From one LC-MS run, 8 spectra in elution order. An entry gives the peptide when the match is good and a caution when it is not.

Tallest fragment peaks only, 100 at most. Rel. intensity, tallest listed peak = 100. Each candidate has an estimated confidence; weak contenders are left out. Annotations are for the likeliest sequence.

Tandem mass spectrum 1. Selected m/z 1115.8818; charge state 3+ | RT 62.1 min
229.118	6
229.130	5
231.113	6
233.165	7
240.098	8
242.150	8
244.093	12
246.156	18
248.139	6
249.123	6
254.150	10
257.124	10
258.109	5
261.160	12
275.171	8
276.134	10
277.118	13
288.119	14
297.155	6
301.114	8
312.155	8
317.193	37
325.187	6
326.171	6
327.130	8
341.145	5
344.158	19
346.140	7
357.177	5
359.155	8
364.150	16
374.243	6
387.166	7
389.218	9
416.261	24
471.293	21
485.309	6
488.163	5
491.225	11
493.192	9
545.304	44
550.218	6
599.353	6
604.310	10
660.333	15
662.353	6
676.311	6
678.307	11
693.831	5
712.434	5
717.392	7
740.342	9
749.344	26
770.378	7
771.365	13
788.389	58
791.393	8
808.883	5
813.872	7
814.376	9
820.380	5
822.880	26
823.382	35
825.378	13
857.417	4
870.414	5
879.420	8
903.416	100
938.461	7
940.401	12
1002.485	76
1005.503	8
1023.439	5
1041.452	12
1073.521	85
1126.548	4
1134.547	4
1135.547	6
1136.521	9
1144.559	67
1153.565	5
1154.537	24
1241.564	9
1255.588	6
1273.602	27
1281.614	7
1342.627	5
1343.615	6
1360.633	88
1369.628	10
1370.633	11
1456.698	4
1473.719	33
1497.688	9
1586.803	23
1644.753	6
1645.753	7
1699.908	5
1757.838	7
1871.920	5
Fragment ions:
| m/z | ion |
|---|---|
| 246.156 | y2 |
| 317.193 | y3 |
| 416.261 | y4 |
| 545.304 | y5 |
| 660.333 | y6 |
| 788.389 | y7 |
| 903.416 | y8 |
| 1002.485 | y9 |
| 1073.521 | y10 |
| 1144.559 | y11 |
| 1273.602 | y12 |
| 1360.633 | y13 |
| 1473.719 | y14 |
| 1586.803 | y15 |
| 364.150 | b3 |
| 493.192 | b4 |
| 550.218 | b5 |
| 678.307 | b6 |
| 825.378 | b7 |
| 940.401 | b8 |
| 1041.452 | b9 |
| 1154.537 | b10 |
| 1241.564 | b11 |
| 1369.628 | b12 |
| 1497.688 | b13 |
| 749.344 | b13++ |
| 1644.753 | b14 |
| 822.880 | b14++ |
| 1757.838 | b15 |
| 879.420 | b15++ |
| 229.130 | y2-NH3 |
| 770.378 | y7-H2O |
| 771.365 | y7-NH3 |
| 1126.548 | y11-H2O |
| 1255.588 | y12-H2O |
| 1342.627 | y13-H2O |
| 1343.615 | y13-NH3 |
| 1456.698 | y14-NH3 |
| 346.140 | b3-H2O |
| 1023.439 | b9-H2O |
| 1136.521 | b10-H2O |
| 676.311 | b12-H2O++ |
| 740.342 | b13-H2O++ |
| 813.872 | b14-H2O++ |
| 870.414 | b15-H2O++ |
| 229.118 | internal EV |
| 233.165 | internal FI-CO |
| 242.150 | internal AAV |
| 244.093 | internal DQ |
| 248.139 | internal QF-CO |
| 249.123 | internal EF-CO |
| 257.124 | internal QQ |
| 261.160 | internal FI |
| 276.134 | internal QF |
| 277.118 | internal EF |
| 288.119 | internal SEA |
| 344.158 | internal SQQ |
| 357.177 | internal AAVD |
| 359.155 | internal SEAA |
| 374.243 | internal FIL |
| 389.218 | internal QFI |
| 488.163 | internal DQDE |
| 491.225 | internal SQQF |
| 814.376 | b14-H2O++ isotope |
| 823.382 | b14++ isotope |
| 1370.633 | b12 isotope |
| 1645.753 | b14 isotope |
Peptide matches:
#1 SEFEGKFDTLSQQFILISEAAVDQDEVAAR at M+2 (near certain)
Modified residues: none
Molecular formula: C147H227N37O52
Theoretical neutral mass: 3342.6256 Da
Protein: Exported protein (VSAL_I2083, B6EI31)
Residues whose order the peaks leave open: S1-F3, A29-R30

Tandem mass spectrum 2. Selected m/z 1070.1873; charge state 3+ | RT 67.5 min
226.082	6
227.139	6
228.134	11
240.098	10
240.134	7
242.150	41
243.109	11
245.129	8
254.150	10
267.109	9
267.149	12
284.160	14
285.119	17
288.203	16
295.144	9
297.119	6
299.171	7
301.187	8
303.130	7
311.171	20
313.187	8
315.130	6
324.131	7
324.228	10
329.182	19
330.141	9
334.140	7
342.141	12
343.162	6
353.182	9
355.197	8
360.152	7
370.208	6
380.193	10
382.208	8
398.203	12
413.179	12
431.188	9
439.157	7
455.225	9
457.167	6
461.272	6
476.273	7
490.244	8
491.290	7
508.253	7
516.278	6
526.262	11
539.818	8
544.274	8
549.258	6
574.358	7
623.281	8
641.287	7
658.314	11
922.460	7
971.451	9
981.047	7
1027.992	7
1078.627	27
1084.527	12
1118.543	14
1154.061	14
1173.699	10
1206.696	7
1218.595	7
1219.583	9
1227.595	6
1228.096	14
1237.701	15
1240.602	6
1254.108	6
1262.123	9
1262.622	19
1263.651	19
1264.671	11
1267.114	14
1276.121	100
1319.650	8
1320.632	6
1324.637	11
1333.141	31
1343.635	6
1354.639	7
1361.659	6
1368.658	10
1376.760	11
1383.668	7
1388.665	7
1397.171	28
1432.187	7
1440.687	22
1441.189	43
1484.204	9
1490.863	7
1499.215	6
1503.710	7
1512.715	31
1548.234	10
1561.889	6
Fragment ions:
| m/z | ion |
|---|---|
| 476.273 | y4 |
| 971.451 | y8 |
| 1084.527 | y9 |
| 1343.635 | y11 |
| 623.281 | b6 |
| 490.244 | b9++ |
Peptide matches:
#1 AAFDFAVEKNELNQWVQMLTFC[Carbamidomethyl]SEVTK at M+3 (toss-up)

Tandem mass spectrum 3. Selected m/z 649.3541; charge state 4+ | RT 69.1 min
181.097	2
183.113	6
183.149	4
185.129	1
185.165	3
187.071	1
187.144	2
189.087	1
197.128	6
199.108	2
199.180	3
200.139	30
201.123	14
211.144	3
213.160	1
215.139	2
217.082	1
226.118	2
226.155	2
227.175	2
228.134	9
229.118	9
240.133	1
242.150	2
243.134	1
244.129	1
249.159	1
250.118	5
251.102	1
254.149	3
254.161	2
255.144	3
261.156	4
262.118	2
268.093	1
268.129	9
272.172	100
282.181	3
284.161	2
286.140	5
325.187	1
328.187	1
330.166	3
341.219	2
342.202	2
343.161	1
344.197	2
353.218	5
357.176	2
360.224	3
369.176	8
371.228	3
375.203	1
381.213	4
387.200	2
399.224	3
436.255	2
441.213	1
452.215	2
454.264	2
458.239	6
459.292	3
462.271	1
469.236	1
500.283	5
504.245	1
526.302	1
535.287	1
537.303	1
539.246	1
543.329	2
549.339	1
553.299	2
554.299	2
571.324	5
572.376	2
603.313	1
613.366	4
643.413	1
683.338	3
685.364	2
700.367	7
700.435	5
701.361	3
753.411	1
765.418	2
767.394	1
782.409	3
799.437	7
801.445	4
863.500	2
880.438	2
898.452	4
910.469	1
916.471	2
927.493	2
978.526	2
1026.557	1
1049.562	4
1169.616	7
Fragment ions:
| m/z | ion |
|---|---|
| 272.172 | y2 |
| 387.200 | y3 |
| 500.283 | y4 |
| 613.366 | y5 |
| 801.445 | y7 |
| 916.471 | y8 |
| 1169.616 | y11 |
| 228.134 | b2 |
| 325.187 | b3 |
| 571.324 | b5 |
| 685.364 | b6 |
| 927.493 | b8 |
| 1026.557 | b9 |
| 254.161 | y2-H2O |
| 255.144 | y2-NH3 |
| 554.299 | b5-NH3 |
| 910.469 | b8-NH3 |
| 200.139 | a2 |
| 543.329 | a5 |
| 181.097 | internal PT-H2O |
| 183.113 | internal SL-H2O |
| 183.149 | internal IP-CO |
| 189.087 | internal TS |
| 197.128 | internal PV |
| 199.108 | internal PT |
| 199.180 | internal IL-CO |
| 201.123 | internal SL |
| 211.144 | internal IP |
| 215.139 | internal LE-CO |
| 217.082 | internal DT |
| 227.175 | internal IL |
| 229.118 | internal EV |
| 243.134 | internal LE |
| 254.149 | internal PGV |
| 262.118 | internal FN |
| 268.129 | internal PTS-H2O |
| 286.140 | internal PTS |
| 342.202 | internal LEV |
| 344.197 | internal PVF |
| 357.176 | internal NLE |
| 369.176 | internal PGVD |
| 375.203 | internal FNL |
| 399.224 | internal PTSL |
| 458.239 | internal PVFN |
| 504.245 | internal FNLE |
| 553.299 | internal PTSLPG |
| 700.367 | internal PVFNLE |
Peptide matches:
#1 NIPVFNLEVPTSLPGVDTSILDPR at M+1 (near certain)
Modified residues: none
Molecular formula: C117H189N29O37
Theoretical neutral mass: 2592.3799 Da
Protein: Phosphoenolpyruvate carboxykinase (ATP) (pckA, B6EGP7)
Residues whose order the peaks leave open: N1-I2, V4-F5, L7-E8, P10-L13, P14-V16, T18-S19, P23-R24

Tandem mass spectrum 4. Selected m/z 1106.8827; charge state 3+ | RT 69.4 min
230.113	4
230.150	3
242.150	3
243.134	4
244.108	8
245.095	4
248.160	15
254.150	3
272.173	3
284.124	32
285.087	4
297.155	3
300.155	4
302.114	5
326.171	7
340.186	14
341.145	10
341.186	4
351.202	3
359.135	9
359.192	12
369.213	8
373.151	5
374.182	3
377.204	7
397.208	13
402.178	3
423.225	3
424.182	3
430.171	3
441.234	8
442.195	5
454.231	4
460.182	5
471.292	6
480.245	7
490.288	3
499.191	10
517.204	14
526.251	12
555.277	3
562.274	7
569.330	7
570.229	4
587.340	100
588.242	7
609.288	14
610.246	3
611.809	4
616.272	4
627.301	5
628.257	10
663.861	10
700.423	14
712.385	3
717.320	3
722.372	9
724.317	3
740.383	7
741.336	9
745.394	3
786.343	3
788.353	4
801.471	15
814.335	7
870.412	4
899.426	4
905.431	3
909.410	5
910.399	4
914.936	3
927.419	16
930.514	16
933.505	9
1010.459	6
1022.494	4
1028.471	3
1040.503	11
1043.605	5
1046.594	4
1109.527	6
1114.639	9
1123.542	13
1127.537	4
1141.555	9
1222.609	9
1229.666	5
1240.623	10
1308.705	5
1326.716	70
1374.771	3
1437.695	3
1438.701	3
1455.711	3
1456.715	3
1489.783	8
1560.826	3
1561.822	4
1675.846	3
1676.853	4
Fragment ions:
| m/z | ion |
|---|---|
| 248.160 | y2 |
| 377.204 | y3 |
| 490.288 | y4 |
| 587.340 | y5 |
| 700.423 | y6 |
| 801.471 | y7 |
| 930.514 | y8 |
| 1043.605 | y9 |
| 1114.639 | y10 |
| 1229.666 | y11 |
| 1326.716 | y12 |
| 663.861 | y12++ |
| 1489.783 | y13 |
| 745.394 | y13++ |
| 1560.826 | y14 |
| 1675.846 | y15 |
| 326.171 | b3 |
| 454.231 | b4 |
| 555.277 | b5 |
| 741.336 | b7 |
| 927.419 | b8 |
| 1040.503 | b9 |
| 1141.555 | b10 |
| 1240.623 | b11 |
| 1455.711 | b14 |
| 230.150 | y2-H2O |
| 359.192 | y3-H2O |
| 569.330 | y5-H2O |
| 1308.705 | y12-H2O |
| 724.317 | b7-NH3 |
| 909.410 | b8-H2O |
| 910.399 | b8-NH3 |
| 1022.494 | b9-H2O |
| 1123.542 | b10-H2O |
| 1222.609 | b11-H2O |
| 1437.695 | b14-H2O |
| 899.426 | a8 |
| 230.113 | internal QT |
| 243.134 | internal LE |
| 244.108 | internal GW |
| 284.124 | internal PDA |
| 300.155 | internal DAL |
| 302.114 | internal WD |
| 340.186 | internal PLE |
| 341.145 | internal PDQ |
| 359.135 | internal GWD |
| 373.151 | internal GEW |
| 397.208 | internal PDAL |
| 402.178 | internal GTGW |
| 430.171 | internal GWDA |
| 441.234 | internal ETLP |
| 442.195 | internal PDQT |
| 460.182 | internal TGWD |
| 526.251 | internal PDALE |
| 627.301 | internal PDALET |
| 628.257 | internal PDQTGE |
| 1438.701 | b14-H2O isotope |
| 1456.715 | b14 isotope |
| 1561.822 | y14 isotope |
| 1676.853 | y15 isotope |
Peptide matches:
#1 LPDQTGEWLTVGTGWDAYPDALETLPLETK at M+2 (near certain)
Modified residues: none
Molecular formula: C151H226N34O50
Theoretical neutral mass: 3315.6187 Da
Protein: tRNA threonylcarbamoyladenosine biosynthesis protein TsaB (VSAL_I0910, B6EI13)
Residues whose order the peaks leave open: L1-D3, G6-E7, G12-G14, T29-K30

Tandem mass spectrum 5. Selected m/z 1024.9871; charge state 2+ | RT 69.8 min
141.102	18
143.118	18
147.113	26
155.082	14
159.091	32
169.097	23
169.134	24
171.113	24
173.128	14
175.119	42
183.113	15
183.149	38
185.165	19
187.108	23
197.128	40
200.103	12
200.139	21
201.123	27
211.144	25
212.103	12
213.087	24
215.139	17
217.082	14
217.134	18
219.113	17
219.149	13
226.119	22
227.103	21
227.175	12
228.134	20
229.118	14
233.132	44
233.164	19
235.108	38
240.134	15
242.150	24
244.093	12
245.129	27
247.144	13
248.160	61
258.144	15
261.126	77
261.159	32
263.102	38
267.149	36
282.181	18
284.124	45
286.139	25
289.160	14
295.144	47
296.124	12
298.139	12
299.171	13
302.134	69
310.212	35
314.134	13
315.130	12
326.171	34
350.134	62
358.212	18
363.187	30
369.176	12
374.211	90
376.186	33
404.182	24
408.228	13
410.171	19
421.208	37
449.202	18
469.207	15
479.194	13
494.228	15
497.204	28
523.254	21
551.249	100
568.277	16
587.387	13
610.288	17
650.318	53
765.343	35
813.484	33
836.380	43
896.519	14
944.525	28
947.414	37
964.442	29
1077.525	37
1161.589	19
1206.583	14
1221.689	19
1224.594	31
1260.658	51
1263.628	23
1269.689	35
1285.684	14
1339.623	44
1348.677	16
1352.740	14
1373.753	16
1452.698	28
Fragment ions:
| m/z | ion |
|---|---|
| 147.113 | y1 |
| 248.160 | y2 |
| 363.187 | y3 |
| 494.228 | y4 |
| 551.249 | y5 |
| 650.318 | y6 |
| 765.343 | y7 |
| 836.380 | y8 |
| 964.442 | y9 |
| 1077.525 | y10 |
| 1224.594 | y11 |
| 1339.623 | y12 |
| 1452.698 | y13 |
| 187.108 | b2 |
| 302.134 | b3 |
| 449.202 | b4 |
| 947.414 | y9-NH3 |
| 1206.583 | y11-H2O |
| 169.097 | b2-H2O |
| 284.124 | b3-H2O |
| 421.208 | a4 |
| 286.139 | internal ADV |
| 315.130 | internal QAD |
| 350.134 | internal SDF |
| 376.186 | internal FLD |
| 408.228 | internal FFL |
| 410.171 | internal DFF |
| 497.204 | internal SDFF |
| 523.254 | internal DFFL |
Peptide matches:
#1 VSDFFLDFLQADVGMDTK at M+1 (near certain)
Modified residues: none
Molecular formula: C93H138N20O30S
Theoretical neutral mass: 2046.9608 Da
Protein: Nucleoid-associated protein VSAL_I1059 (VSAL_I1059, B6EIV0)
Residues whose order the peaks leave open: V1-S2

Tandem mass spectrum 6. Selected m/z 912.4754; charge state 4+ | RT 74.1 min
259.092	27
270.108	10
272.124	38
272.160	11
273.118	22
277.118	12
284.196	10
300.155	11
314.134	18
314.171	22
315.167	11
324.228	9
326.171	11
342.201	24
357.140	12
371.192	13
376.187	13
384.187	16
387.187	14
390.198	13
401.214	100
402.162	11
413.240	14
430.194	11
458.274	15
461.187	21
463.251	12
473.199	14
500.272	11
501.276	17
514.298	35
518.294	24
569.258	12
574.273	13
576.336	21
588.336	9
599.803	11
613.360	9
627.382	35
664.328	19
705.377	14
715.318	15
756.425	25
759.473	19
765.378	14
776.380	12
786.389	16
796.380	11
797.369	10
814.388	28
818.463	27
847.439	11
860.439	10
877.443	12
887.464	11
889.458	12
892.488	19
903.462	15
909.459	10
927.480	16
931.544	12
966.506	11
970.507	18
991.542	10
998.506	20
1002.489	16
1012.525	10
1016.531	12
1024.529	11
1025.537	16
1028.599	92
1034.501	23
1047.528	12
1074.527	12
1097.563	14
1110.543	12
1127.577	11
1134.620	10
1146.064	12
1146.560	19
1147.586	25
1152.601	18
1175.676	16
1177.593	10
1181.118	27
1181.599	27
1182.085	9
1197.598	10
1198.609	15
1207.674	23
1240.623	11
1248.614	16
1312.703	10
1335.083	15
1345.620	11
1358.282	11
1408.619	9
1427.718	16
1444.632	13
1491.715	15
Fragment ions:
| m/z | ion |
|---|---|
| 401.214 | y3 |
| 514.298 | y4 |
| 627.382 | y5 |
| 756.425 | y6 |
| 903.462 | y7 |
| 1034.501 | y8 |
| 1147.586 | y9 |
| 1491.715 | y12 |
| 1047.528 | y17++ |
| 1024.529 | y25+++ |
| 461.187 | b4 |
| 574.273 | b5 |
| 384.187 | y3-NH3 |
| 970.507 | y8-CH4SO |
| 1427.718 | y12-CH4SO |
| 1152.601 | y19-NH3++ |
| 314.134 | b3-H2O |
| 1240.623 | b21-H2O++ |
| 324.228 | internal LLP |
| 342.201 | internal ILD |
| 376.187 | internal DLF |
Peptide matches:
#1 TTEEILDLFFDKVVFEVKDQTLMM[Oxidation]ELLPER at M+2 (toss-up)
#2 TTEEILDLFFDKVVFEVKDQTLM[Oxidation]MELLPER at M+2 (long shot)
Protein: DNA-directed RNA polymerase subunit beta (rpoB, B6ENR3)

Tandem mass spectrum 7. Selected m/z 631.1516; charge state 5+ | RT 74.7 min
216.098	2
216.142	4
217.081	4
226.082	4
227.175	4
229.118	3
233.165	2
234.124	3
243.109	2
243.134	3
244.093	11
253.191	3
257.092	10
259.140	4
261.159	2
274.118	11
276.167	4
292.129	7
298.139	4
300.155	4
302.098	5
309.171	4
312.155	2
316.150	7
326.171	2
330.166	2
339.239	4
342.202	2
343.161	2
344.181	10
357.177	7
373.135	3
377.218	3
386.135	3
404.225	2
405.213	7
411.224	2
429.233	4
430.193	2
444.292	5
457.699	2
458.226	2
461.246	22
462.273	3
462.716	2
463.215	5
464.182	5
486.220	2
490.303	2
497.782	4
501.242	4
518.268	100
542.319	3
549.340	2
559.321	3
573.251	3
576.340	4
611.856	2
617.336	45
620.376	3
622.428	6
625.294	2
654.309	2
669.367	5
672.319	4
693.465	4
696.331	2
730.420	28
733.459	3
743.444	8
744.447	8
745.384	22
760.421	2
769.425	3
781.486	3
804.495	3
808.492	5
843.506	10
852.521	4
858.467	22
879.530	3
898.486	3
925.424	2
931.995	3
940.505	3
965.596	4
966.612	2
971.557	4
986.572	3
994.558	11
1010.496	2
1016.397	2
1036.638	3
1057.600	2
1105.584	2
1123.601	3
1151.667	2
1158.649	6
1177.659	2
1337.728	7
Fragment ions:
| m/z | ion |
|---|---|
| 276.167 | y2 |
| 404.225 | y3 |
| 461.246 | y4 |
| 518.268 | y5 |
| 617.336 | y6 |
| 309.171 | y6++ |
| 730.420 | y7 |
| 843.506 | y8 |
| 1057.600 | y10 |
| 1158.649 | y11 |
| 344.181 | b3 |
| 781.486 | b7 |
| 852.521 | b8 |
| 965.596 | b9 |
| 1036.638 | b10 |
| 1151.667 | b11 |
| 576.340 | b11++ |
| 611.856 | b12++ |
| 1337.728 | b13 |
| 669.367 | b13++ |
| 769.425 | b15++ |
| 940.505 | b18++ |
| 259.140 | y2-NH3 |
| 501.242 | y5-NH3 |
| 326.171 | b3-H2O |
| 760.421 | b15-H2O++ |
| 931.995 | b18-NH3++ |
| 216.098 | internal NE-CO |
| 217.081 | internal TD |
| 226.082 | internal NE-H2O |
| 227.175 | internal IL |
| 229.118 | internal DL |
| 243.109 | internal GGQ |
| 243.134 | internal LE |
| 244.093 | internal NE |
| 298.139 | internal DLS-H2O |
| 300.155 | internal LAD |
| 302.098 | internal DAD |
| 312.155 | internal ITD-H2O |
| 316.150 | internal DLS |
| 330.166 | internal ITD |
| 339.239 | internal PLK |
| 343.161 | internal VNE |
| 357.177 | internal NEI |
| 373.135 | internal ADAD |
| 429.233 | internal ITDV |
| 430.193 | internal SVNE |
| 458.226 | internal NEIT |
| 622.428 | internal PLKVAL |
Peptide matches:
#1 TLEPLKVALADADLSVNEITDVILVGGQTR at M+1 (near certain)
Modified residues: none
Molecular formula: C138H236N36O47
Theoretical neutral mass: 3149.7184 Da
Protein: Chaperone protein DnaK (dnaK, B6EKA1)
Residues whose order the peaks leave open: T1-E3, P4-V7, L14-S15, V16-E18, D21-V22, T29-R30

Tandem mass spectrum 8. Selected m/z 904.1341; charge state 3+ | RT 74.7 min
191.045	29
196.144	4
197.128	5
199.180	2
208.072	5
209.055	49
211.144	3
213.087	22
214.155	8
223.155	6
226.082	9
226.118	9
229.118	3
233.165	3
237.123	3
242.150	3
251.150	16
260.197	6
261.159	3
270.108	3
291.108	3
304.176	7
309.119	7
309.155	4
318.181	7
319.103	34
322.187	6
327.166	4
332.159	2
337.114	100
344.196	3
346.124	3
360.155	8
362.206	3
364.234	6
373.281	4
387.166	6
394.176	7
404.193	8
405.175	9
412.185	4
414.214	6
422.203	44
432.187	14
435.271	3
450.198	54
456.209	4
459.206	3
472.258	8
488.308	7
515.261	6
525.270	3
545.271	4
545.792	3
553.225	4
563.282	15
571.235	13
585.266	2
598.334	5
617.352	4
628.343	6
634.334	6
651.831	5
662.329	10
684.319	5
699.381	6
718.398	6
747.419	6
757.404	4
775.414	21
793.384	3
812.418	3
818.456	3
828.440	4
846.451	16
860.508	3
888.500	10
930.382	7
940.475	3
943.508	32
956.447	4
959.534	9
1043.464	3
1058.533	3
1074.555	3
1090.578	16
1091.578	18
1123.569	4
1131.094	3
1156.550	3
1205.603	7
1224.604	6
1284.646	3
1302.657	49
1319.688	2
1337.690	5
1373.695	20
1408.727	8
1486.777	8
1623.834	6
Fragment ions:
| m/z | ion |
|---|---|
| 260.197 | y2 |
| 373.281 | y3 |
| 488.308 | y4 |
| 617.352 | y5 |
| 718.398 | y6 |
| 846.451 | y7 |
| 943.508 | y8 |
| 472.258 | y8++ |
| 1090.578 | y9 |
| 545.792 | y9++ |
| 1205.603 | y10 |
| 1302.657 | y11 |
| 651.831 | y11++ |
| 1373.695 | y12 |
| 1486.777 | y13 |
| 1623.834 | y14 |
| 812.418 | y14++ |
| 1074.555 | y18++ |
| 1131.094 | y19++ |
| 209.055 | b2 |
| 337.114 | b3 |
| 450.198 | b4 |
| 563.282 | b5 |
| 1224.604 | b10 |
| 1337.690 | b11 |
| 1408.727 | b12 |
| 828.440 | y7-H2O |
| 1284.646 | y11-H2O |
| 191.045 | b2-H2O |
| 319.103 | b3-H2O |
| 432.187 | b4-H2O |
| 545.271 | b5-H2O |
| 793.384 | b7-H2O |
| 956.447 | b8-H2O |
| 1319.688 | b11-H2O |
| 309.119 | a3 |
| 422.203 | a4 |
| 213.087 | internal PD |
| 214.155 | internal QI-CO |
| 223.155 | internal LH-CO |
| 226.118 | internal PQ |
| 229.118 | internal DL |
| 233.165 | internal LF-CO |
| 242.150 | internal QI |
| 251.150 | internal LH |
| 261.159 | internal LF |
| 309.155 | internal PQT-H2O |
| 322.187 | internal HLA |
| 327.166 | internal PQT |
| 344.196 | internal LFT-H2O |
| 346.124 | internal TED |
| 360.155 | internal PDF |
| 362.206 | internal LFT |
| 364.234 | internal LHL |
| 394.176 | internal FTY-H2O |
| 412.185 | internal FTY |
| 414.214 | internal YLH |
| 435.271 | internal LHLA |
| 456.209 | internal PQTE |
| 459.206 | internal TEDL |
| 515.261 | internal TYLH |
| 525.270 | internal LFTY |
| 571.235 | internal PQTED |
| 585.266 | internal PDFPQ |
| 684.319 | internal PQTEDL |
| 1091.578 | y9 isotope |
Peptide matches:
#1 EGQILFTYLHLAPDFPQTEDLIK with a sodium ion in place of a proton (+21.982 Da) (unlocalised) (very likely)
Protein: Alanine dehydrogenase (aladh, B6ENN0)

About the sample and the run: The sample was sourced from Aliivibrio salmonicida LFI1238. Conditions of this sample: strain: LFI1238; medium: minimal medium with 1% beta-chitin as sole carbon source; time: mid-exponential phase. Proteolysis was carried out with trypsin. Tandem mass spectra were obtained on Q Exactive by means of HCD fragmentation.